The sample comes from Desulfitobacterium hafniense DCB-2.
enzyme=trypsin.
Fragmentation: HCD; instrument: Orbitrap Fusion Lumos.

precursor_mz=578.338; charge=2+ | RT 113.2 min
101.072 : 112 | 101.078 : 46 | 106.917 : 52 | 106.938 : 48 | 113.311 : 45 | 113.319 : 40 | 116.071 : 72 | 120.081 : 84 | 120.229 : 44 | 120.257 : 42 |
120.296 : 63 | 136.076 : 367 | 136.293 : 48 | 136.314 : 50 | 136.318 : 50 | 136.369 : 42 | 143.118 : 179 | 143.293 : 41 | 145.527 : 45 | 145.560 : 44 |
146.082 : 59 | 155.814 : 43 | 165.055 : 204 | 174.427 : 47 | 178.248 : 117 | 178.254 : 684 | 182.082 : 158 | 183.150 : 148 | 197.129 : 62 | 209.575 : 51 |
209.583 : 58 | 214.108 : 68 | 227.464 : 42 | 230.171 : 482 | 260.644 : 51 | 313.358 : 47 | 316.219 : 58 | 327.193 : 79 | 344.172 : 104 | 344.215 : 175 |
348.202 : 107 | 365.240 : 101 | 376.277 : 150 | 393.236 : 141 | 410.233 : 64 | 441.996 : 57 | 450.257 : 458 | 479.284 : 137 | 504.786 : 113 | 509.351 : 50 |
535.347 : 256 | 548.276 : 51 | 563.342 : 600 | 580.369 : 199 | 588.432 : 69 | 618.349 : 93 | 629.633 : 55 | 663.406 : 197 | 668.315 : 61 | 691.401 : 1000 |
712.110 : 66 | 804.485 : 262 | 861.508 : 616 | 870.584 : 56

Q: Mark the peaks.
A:
101.07 → imm Q
136.08 → imm Y
182.08 → y1
230.17 → cleaved tag
365.24 → a1
393.24 → b1
450.26 → b2
535.35 → a3
563.34 → b3
663.41 → a4
691.40 → b4
804.49 → b5
861.51 → b6

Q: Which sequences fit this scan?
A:
  [TMT6plex]-YGLQLGLY (99%)

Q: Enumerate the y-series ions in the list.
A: y1.

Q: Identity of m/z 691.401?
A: The ion at m/z 691.401 is b4, corresponding to the first 4 residues (YGLQ), charge 1+.